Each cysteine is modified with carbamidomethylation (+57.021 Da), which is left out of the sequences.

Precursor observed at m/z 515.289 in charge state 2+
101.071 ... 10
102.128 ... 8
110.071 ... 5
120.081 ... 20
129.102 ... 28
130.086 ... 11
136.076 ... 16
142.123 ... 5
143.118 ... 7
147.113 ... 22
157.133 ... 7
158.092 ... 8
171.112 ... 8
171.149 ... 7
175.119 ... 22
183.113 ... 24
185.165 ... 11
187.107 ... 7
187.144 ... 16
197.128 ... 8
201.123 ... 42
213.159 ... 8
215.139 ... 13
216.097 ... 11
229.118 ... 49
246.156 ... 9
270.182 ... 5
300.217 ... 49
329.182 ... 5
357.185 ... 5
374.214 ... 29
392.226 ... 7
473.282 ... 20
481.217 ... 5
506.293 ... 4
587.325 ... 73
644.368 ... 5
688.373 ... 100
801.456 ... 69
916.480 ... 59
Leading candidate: LDLTNVQAR, probability 0.99
Theoretical neutral mass: 1028.5615 Da | Bond coverage: 8 of 8 | Protein: Microtubule-associated protein (mapta, A0AB32U1M7) | Species: Danio rerio | Residues whose order the peaks leave open: none
Fragment matches: y1 175.119; y2 246.156; y3 374.214; y4 473.282; y5 587.325; y6 688.373; y7 801.456; y8 916.480; b2 229.118; y1-NH3 158.092; y3-NH3 357.185; y7-H2O++ 392.226; a2 201.123; int(LT-CO) 187.144; int(LT-H2O) 197.128; int(LT) 215.139; int(TN) 216.097; int(LTN) 329.182; Imm-Q 101.071

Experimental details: The sample was prepared from Danio rerio. For digestion, trypsin was used. Instrument of acquisition: Q Exactive. Fragments with a clear isotope pattern were recalculated as singly charged ions.